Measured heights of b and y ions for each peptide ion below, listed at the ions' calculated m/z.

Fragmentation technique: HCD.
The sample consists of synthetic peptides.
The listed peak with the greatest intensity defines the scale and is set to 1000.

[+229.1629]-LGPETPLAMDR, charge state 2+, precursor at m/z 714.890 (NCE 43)
1086.525; I=150 "y10"
1029.503; I=60 "y9"
1008.593; I=30 "b8"
937.556; I=50 "b7"
932.451; I=20 "y8"
803.408; I=120 "y7"
727.419; I=270 "b5"
702.360; I=170 "y6"
626.371; I=250 "b4"
605.308; I=20 "y5"
497.328; I=20 "b3"
492.223; I=80 "y4"
421.186; I=60 "y3"
400.276; I=300 "b2"
343.254; I=440 "b1"
290.146; I=70 "y2"
175.119; I=1000 "y1"

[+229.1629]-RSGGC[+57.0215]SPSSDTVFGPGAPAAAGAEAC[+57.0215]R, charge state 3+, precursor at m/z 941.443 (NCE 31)
1849.870; I=30 "b17"
1624.759; I=90 "b14"
1602.769; I=40 "y17"
1567.737; I=80 "b13"
1501.722; I=20 "y16"
1420.669; I=120 "b12"
1402.653; I=210 "y15"
1321.600; I=50 "b11"
1255.585; I=340 "y14"
1220.553; I=60 "b10"
1209.071; I=30 "b24^2"
1198.563; I=320 "y13"
1144.550; I=20 "b23^2"
1109.031; I=10 "b22^2"
1105.526; I=10 "b9"
1101.511; I=80 "y12"
1080.521; I=40 "b21^2"
1045.002; I=50 "b20^2"
1044.489; I=70 "y11"
1018.494; I=10 "b8"
1009.484; I=50 "b19^2"
973.452; I=1000 "y10"
931.462; I=10 "b7"
925.439; I=560 "b17^2"
889.920; I=350 "b16^2"
876.399; I=80 "y9"
861.409; I=30 "b15^2"
834.409; I=40 "b6"
812.883; I=480 "b14^2"
805.362; I=120 "y8"
784.372; I=330 "b13^2"
734.325; I=100 "y7"
710.838; I=470 "b12^2"
701.830; I=140 "y15^2"
663.288; I=110 "y6"
661.304; I=360 "b11^2"
628.296; I=90 "y14^2"
610.780; I=380 "b10^2"
606.266; I=20 "y5"
599.785; I=200 "y13^2"
553.267; I=10 "b9^2"
535.229; I=20 "y4"
522.748; I=20 "y11^2"
487.230; I=180 "y10^2"
406.187; I=40 "y3"
386.271; I=10 "b1"
335.150; I=10 "y2"
175.119; I=20 "y1"

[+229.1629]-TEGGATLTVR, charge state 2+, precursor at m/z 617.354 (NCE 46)
960.520; I=60 "b8"
903.489; I=60 "y9"
859.472; I=120 "b7"
774.447; I=160 "y8"
746.388; I=430 "b6"
717.425; I=30 "y7"
660.404; I=20 "y6"
645.341; I=480 "b5"
589.367; I=30 "y5"
574.303; I=340 "b4"
517.282; I=90 "b3"
488.319; I=50 "y4"
460.260; I=150 "b2"
375.235; I=70 "y3"
331.218; I=160 "b1"
274.187; I=90 "y2"
175.119; I=1000 "y1"

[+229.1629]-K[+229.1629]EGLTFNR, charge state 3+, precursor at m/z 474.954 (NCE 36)
987.624; I=40 "b5"
886.576; I=30 "b4"
836.426; I=230 "y7"
707.383; I=340 "y6"
650.362; I=90 "y5"
624.871; I=630 "b7^2"
567.850; I=360 "b6^2"
537.278; I=170 "y4"
494.316; I=940 "b5^2"
443.792; I=490 "b4^2"
436.230; I=70 "y3"
387.250; I=300 "b3^2"
358.739; I=290 "b2^2"
294.218; I=110 "b1^2"
289.162; I=60 "y2"
175.119; I=1000 "y1"

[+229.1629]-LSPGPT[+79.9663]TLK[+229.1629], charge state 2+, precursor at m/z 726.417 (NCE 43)
590.407; I=260 "y3"
584.361; I=170 "b4"
527.339; I=20 "b3"
489.360; I=310 "y2"
430.286; I=770 "b2"
376.276; I=950 "y1"
343.254; I=1000 "b1"

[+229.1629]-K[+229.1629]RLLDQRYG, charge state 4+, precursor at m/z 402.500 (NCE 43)
864.457; I=40 "y7"
751.373; I=80 "y6"
638.289; I=170 "y5"
606.895; I=70 "b6^2"
587.428; I=20 "b1"
542.866; I=160 "b5^2"
523.262; I=1000 "y4"
510.783; I=10 "y8^2"
485.352; I=40 "b4^2"
428.810; I=70 "b3^2"
404.932; I=130 "b6^3"
395.204; I=160 "y3"
372.268; I=70 "b2^2"
362.246; I=720 "b5^3"
323.904; I=70 "b4^3"
294.218; I=230 "b1^2"
286.209; I=40 "b3^3"
248.515; I=230 "b2^3"
239.103; I=200 "y2"

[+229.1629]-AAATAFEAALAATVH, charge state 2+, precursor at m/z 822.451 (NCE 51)
1033.552; I=30 "b9"
962.514; I=80 "b8"
891.477; I=200 "b7"
762.435; I=330 "b6"
615.366; I=1000 "b5"
544.329; I=460 "b4"
443.282; I=340 "b3"
372.244; I=330 "b2"
356.193; I=10 "y3"
301.207; I=270 "b1"
255.145; I=80 "y2"
156.077; I=960 "y1"